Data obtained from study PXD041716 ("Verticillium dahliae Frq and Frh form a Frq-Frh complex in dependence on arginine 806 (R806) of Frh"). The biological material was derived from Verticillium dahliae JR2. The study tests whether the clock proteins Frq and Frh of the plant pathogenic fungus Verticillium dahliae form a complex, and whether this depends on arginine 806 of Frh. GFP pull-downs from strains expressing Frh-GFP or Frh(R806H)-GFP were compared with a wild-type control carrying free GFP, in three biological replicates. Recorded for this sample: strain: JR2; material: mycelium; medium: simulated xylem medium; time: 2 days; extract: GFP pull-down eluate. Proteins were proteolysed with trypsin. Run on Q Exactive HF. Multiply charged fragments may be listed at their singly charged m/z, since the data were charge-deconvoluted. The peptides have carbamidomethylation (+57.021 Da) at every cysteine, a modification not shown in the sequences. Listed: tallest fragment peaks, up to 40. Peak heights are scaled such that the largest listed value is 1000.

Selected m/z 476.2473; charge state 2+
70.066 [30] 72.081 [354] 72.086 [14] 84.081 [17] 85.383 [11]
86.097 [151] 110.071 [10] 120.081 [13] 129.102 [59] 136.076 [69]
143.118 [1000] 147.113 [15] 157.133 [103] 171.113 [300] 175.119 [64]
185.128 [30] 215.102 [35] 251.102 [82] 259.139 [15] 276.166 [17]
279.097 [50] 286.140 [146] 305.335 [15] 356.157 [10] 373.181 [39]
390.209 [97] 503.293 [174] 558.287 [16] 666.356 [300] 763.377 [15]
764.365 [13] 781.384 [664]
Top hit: AVDYLNTR (0.99)
Modified residues: none; Elemental formula: C41H66N12O14; Calculated mass: 950.4821 Da; Precursor mass error: -2.2 ppm; Bonds covered: 6 of 7; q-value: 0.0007; Residues whose order the peaks leave open: A1-V2
Fragment matches: [(72.081, "imm V"), (86.097, "imm L/I"), (136.076, "imm Y"), (143.118, "a2+"), (171.113, "b2+"), (175.119, "y1+"), (215.102, "internal VD"), (251.102, "internal DY-CO"), (259.139, "y2-NH3+"), (276.166, "y2+"), (279.097, "internal DY"), (286.140, "b3+"), (373.181, "y3-NH3+"), (390.209, "y3+"), (503.293, "y4+"), (666.356, "y5+"), (763.377, "y6-H2O+"), (781.384, "y6+")]